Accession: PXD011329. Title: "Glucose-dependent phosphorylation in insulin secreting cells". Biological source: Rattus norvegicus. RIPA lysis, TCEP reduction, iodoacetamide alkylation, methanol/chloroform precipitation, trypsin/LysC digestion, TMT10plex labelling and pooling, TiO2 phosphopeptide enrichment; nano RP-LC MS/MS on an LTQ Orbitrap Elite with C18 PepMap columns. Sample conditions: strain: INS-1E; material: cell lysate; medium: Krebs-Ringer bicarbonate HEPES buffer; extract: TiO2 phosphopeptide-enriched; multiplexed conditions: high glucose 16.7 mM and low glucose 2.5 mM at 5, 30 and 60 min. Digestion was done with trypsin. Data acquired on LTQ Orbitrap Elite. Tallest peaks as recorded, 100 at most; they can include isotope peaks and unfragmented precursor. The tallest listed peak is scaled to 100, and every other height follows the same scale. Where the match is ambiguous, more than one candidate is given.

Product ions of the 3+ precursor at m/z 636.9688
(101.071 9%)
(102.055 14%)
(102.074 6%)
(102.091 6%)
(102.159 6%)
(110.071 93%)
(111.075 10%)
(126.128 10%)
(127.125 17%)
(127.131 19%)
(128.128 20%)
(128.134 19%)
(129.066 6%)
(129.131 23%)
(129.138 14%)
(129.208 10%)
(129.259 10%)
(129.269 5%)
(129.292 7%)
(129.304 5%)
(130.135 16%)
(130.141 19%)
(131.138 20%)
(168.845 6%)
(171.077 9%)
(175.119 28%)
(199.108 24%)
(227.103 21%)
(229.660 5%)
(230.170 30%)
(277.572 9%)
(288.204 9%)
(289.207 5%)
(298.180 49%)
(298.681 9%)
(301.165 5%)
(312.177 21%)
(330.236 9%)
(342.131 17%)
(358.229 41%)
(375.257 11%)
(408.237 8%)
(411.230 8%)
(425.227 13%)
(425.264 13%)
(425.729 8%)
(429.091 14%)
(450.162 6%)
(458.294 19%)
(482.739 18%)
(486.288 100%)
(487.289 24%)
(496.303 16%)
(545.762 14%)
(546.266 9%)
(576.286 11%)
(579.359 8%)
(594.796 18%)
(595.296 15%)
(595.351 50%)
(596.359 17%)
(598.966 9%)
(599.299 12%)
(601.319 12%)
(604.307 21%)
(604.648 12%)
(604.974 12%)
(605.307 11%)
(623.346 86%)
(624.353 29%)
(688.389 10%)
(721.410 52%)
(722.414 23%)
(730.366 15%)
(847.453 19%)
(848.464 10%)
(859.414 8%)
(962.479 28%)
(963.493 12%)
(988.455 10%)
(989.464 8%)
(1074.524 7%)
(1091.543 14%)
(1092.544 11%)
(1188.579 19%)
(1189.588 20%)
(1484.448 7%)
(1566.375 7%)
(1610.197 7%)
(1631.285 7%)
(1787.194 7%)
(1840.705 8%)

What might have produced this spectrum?
[+229.1629]-QQHPEDGS[+79.9663]PQAHIR
Certainty: firm, 99%

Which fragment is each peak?
486.288 b2, 110.071 Imm-H, 623.346 b3, 721.410 y6, 595.351 a3, 358.229 b1, 230.170 intact tag, 624.353 b3 M+1, 962.479 y9-98, 175.119 y1, 199.108 internal PE-28, 487.289 b2 M+1, 722.414 y6 M+1, 129.131 reporter, 312.177 b3^2, 227.103 internal PE, 604.307 prec-98^3, 1189.588 y11-98 M+1, 128.128 reporter, 131.138 reporter, 128.134 reporter, 847.453 y8-98, 458.294 a2, 130.141 reporter, 127.131 reporter, 1188.579 y11-98, 482.739 b6^2, 594.796 y11-98^2, 127.125 reporter, 596.359 a3 M+1, 342.131 internal PED, 130.135 reporter, 496.303 y4, 595.296 y11-98^2 M+1, 102.055 Imm-E, 545.762 b8-98^2, 129.138 reporter, 425.264 y3, 425.227 b5^2, 111.075 Imm-H M+1, 126.128 reporter, 546.266 b8-98^2 M+1, 330.236 a1, 101.071 Imm-Q, 288.204 y2, 408.237 y3-17, 425.729 b5^2 M+1

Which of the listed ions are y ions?
y1, y2, y3, y4 and y6.

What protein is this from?
Androgen receptor (Ar, P15207), residues 68 to 81.

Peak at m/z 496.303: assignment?
Identity of m/z 496.303: y4 - the last 4 residues (AHIR), charge 1+.

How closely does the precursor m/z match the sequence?
With a calculated m/z of 636.9687, the error comes to +0.2 ppm.